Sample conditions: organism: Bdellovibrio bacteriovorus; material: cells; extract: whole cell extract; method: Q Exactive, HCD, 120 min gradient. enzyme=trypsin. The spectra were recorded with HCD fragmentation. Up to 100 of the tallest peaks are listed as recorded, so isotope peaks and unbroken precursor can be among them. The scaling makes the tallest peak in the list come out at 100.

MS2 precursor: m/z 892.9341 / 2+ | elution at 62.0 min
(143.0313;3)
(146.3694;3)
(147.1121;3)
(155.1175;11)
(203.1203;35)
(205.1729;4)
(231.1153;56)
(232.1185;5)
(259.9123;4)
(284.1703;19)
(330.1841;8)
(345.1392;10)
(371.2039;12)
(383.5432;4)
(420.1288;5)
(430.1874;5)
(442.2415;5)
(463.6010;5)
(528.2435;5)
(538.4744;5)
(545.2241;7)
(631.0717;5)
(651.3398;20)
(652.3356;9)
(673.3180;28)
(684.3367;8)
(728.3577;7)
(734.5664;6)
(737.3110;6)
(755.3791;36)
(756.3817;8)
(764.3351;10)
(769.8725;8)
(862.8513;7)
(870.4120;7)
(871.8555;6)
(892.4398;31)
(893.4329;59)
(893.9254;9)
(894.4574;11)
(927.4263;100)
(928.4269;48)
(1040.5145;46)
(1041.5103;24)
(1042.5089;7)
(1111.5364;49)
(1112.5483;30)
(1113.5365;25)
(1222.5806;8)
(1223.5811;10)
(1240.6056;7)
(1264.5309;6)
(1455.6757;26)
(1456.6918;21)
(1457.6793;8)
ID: VMVSEQALGDANQASHK
Certainty: 0.99
Not ruled out: none close
Elemental formula: C73H121N23O27S
Theoretical neutral mass: 1783.8523 Da
Precursor error: +0.8 ppm
Explained intensity: 63%
Measured neutral mass: 1783.854 Da
Marked peaks:
  147.1121 y1
  203.1203 a2
  231.1153 b2
  232.1185 b2 M+1
  284.1703 y2
  330.1841 b3
  345.1392 internal SEQ
  371.2039 y3
  442.2415 y4
  528.2435 b5-H2O
  684.3367 y6
  728.3577 y14²⁺
  755.3791 y7
  756.3817 y7 M+1
  870.4120 y8
  927.4263 y9
  928.4269 y9 M+1
  1040.5145 y10
  1041.5103 y10 M+1
  1042.5089 y10 M+2
  1111.5364 y11
  1112.5483 y11 M+1
  1222.5806 y12-NH3
  1223.5811 y12-NH3 M+1
  1455.6757 y14